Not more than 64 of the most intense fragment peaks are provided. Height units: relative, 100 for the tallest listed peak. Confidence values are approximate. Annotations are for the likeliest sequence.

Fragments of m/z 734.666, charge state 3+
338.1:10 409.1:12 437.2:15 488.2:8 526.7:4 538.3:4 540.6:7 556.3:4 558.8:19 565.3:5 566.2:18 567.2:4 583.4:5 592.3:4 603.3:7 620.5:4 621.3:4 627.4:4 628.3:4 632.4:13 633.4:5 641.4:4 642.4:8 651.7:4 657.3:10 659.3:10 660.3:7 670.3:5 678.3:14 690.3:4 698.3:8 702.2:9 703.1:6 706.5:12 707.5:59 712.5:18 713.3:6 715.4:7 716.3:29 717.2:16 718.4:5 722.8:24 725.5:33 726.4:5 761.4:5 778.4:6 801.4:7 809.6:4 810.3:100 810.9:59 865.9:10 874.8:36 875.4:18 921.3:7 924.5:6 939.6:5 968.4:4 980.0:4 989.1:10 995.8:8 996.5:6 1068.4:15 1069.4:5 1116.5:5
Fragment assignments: {"657.3": "y5", "801.4": "y7", "1116.5": "y10", "558.8": "y10++", "632.4": "y11++", "712.5": "y12++", "810.3": "y14++", "874.8": "y15++", "924.5": "y16++", "989.1": "y17++", "939.6": "b8", "592.3": "b10++", "865.9": "y15-H2O++", "338.1": "b3-NH3", "437.2": "b4-NH3", "565.3": "b5-H2O", "566.2": "b5-NH3", "761.4": "b7-H2O", "1068.4": "b9-H2O", "567.2": "b5-NH3 isotope", "1069.4": "b9-H2O isotope"}
Top candidate: QPEVEPVC(cam)FPAM(ox)GSPTM(ox)HR, 98%
Molecular formula: C93H144N26O30S3; Calculated mass: 2200.9704 Da; Intensity explained: 41%; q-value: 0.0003; Neutral mass: 2200.976 Da

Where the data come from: These are CID spectra acquired on Orbitrap Fusion ETD. Fragment masses are of low resolution, good to about 0.5 m/z. No biological sample was used; the peptides were synthesised.